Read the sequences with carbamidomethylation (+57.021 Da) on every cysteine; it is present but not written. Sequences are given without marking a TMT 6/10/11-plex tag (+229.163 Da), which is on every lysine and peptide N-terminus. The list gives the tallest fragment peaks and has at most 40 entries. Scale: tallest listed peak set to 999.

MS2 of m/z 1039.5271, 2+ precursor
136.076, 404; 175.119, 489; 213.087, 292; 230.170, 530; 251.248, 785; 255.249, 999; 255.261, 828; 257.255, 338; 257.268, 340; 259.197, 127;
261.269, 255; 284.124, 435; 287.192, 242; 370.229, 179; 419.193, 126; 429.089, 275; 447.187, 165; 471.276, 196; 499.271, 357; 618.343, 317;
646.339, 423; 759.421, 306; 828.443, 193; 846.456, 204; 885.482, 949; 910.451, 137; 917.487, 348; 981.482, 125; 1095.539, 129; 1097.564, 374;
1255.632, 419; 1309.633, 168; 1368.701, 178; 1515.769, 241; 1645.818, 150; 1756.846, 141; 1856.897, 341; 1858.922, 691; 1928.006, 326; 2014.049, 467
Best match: GM[Oxidation]EFLSAPDAYYVTLR
Confidence: very strong
PTMs: oxidation on M2
Calculated monoisotopic mass: 2077.0393 Da
Explained intensity: 47%
Bonds covered: 8 of 15
Precursor neutral mass: 2077.040 Da
Order taken from the database: M2-E3, P8-D9, A10-L15
Peak identities:
| m/z | ion |
|---|---|
| 136.076 | immonium Y |
| 175.119 | y1+ |
| 230.170 | intact tag |
| 259.197 | a1+ |
| 284.124 | int. APD |
| 287.192 | b1+ |
| 370.229 | b2-CH4SO+ |
| 447.187 | int. PDAY |
| 499.271 | b3-CH4SO+ |
| 646.339 | b4-CH4SO+ |
| 759.421 | b5-CH4SO+ |
| 846.456 | b6-CH4SO+ |
| 885.482 | y7+ |
| 910.451 | b6+ |
| 917.487 | b7-CH4SO+ |
| 981.482 | b7+ |
| 1097.564 | y9+ |
| 1255.632 | y11+ |
| 1368.701 | y12+ |
| 1515.769 | y13+ |

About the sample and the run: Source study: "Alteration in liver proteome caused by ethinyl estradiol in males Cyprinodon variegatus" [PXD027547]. The sample was sourced from Cyprinodon variegatus. Sample conditions: run type: fraction series; material: liver; sex: male; TMT mix: 5 ethinyl estradiol 100 ng/L pools and 5 solvent control (DMSO) pools; time: 7 days exposure. The proteins had been digested by trypsin. Instrument of acquisition: LTQ Orbitrap Elite.